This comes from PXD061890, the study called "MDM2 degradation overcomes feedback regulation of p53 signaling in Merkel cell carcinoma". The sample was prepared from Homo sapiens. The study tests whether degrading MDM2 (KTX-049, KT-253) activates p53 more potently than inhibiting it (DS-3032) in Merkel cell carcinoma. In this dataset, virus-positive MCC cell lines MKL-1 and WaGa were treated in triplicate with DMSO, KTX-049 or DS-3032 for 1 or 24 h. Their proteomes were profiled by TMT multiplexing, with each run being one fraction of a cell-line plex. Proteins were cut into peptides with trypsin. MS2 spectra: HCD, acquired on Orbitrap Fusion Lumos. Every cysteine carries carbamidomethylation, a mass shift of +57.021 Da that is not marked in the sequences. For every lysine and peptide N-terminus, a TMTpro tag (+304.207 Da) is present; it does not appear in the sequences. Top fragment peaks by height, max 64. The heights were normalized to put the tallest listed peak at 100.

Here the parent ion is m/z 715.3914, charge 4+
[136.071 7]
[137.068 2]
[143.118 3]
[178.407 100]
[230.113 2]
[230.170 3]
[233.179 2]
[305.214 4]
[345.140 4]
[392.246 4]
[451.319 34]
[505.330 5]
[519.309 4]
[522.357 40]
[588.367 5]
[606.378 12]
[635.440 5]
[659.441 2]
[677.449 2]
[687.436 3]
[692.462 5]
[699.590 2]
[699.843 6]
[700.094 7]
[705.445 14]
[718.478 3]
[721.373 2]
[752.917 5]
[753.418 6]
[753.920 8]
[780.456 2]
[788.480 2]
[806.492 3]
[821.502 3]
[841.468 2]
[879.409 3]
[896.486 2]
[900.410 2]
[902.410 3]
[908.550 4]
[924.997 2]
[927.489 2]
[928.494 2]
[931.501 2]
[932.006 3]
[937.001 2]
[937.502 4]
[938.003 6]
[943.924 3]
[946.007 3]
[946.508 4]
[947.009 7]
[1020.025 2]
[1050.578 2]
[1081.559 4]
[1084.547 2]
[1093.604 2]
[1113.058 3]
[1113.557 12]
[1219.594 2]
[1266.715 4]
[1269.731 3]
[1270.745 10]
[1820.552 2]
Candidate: SITVTQDEGIRPSTTM(+15.99)EGLAK
ID confidence: 0.99
Also possible: -
Calculated mass: 2857.5352 Da
Mass error: +0.4 ppm
Share of listed intensity explained: 46%
Bond coverage: 12 of 20
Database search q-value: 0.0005
From protein: 3-ketoacyl-CoA thiolase, peroxisomal (ACAA1, P09110)
Taxon: Homo sapiens
Neutral mass: 2857.536 Da
Residues whose order the peaks leave open: Q6-R11, P12-T15
What each peak is: {"305.214": "intact tag", "345.140": "internal TQD", "392.246": "b1", "451.319": "y1", "505.330": "b2", "522.357": "y2", "588.367": "b3-H2O", "606.378": "b3", "635.440": "y3", "677.449": "a4", "687.436": "b4-H2O", "692.462": "y4", "705.445": "b4", "752.917": "b11²⁺", "753.418": "b11²⁺ M+1", "753.920": "b11²⁺ M+2", "788.480": "b5-H2O", "806.492": "b5", "821.502": "y5", "896.486": "y14-H2O²⁺", "937.001": "b15-H2O²⁺", "937.502": "b15-NH3²⁺", "938.003": "b15-NH3²⁺ M+1", "946.007": "b15²⁺", "946.508": "b15²⁺ M+1", "947.009": "b15²⁺ M+2"}